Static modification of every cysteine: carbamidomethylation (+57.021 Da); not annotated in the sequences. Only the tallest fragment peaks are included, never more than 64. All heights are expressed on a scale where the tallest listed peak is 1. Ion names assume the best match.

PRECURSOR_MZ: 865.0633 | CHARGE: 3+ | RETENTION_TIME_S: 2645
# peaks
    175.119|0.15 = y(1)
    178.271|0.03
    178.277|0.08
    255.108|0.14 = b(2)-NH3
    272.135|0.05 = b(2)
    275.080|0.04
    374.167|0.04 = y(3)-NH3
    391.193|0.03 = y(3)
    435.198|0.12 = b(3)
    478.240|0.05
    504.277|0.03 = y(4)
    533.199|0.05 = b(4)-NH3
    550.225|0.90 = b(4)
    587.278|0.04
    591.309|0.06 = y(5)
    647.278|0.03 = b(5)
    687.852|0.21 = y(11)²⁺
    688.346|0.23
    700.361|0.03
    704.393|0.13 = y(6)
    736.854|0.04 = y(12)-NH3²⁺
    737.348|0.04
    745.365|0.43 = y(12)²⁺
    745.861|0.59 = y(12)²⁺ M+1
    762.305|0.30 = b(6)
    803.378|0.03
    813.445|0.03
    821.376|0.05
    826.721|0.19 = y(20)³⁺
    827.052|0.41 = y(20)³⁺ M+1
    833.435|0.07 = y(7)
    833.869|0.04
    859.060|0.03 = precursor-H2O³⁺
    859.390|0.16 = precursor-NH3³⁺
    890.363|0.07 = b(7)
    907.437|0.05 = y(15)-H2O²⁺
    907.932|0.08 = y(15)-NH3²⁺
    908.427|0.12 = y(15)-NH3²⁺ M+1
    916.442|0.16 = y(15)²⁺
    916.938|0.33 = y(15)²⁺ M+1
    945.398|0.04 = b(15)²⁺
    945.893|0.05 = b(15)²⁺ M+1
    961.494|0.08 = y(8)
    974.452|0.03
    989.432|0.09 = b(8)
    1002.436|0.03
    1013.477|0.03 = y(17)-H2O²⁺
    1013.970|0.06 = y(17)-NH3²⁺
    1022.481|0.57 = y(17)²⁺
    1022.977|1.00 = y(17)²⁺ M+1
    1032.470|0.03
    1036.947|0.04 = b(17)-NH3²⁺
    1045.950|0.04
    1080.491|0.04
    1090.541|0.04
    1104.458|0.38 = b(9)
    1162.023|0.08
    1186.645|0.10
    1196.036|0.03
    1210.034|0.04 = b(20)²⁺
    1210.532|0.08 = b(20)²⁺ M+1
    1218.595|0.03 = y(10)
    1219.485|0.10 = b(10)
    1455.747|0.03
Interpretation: DRYDPDQVDDREQQELSLSER
Confidence: secure
Modifications: none
Formula: C105H165N33O44
Calculated monoisotopic mass: 2592.1688 Da
Error: -0.3 ppm
Share of listed intensity explained: 87%
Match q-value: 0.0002
Protein: DNA replication licensing factor MCM2 (MCM2, P29469)
Taxon: Saccharomyces cerevisiae
Neutral mass: 2592.168 Da

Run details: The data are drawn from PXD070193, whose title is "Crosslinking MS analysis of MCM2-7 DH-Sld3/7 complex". The material is from Saccharomyces cerevisiae. Crosslinking mass spectrometry was used to check the 3D organisation of the phosphorylated MCM2-7 double hexamer bound to Sld3-Sld7, especially the flexible Sld3/7 regions, in support of cryo-EM models. A single BS3-crosslinked preparation was digested and fractionated by size exclusion chromatography, and each fraction was analysed by LC-MS/MS, with some fractions injected twice. BS3-crosslinked complex, glycerol gradient purified, acetone precipitated, reduced, alkylated, LysC/trypsin digested, C18 StageTip desalted, Superdex 30 SEC fractionated; nanoLC-MS/MS on Orbitrap Fusion Lumos. Recorded for this sample: run type: fraction series; material: purified MCM2-7 double hexamer-Sld3/Sld7 protein complex; treatment: BS3 crosslinking; dose: 5 mM BS3; extract: tryptic peptides, size exclusion enriched crosslinked peptides; fraction: SEC fraction 10. Protease for the digest: trypsin. The mass spectrometer used for acquisition was Orbitrap Fusion Lumos.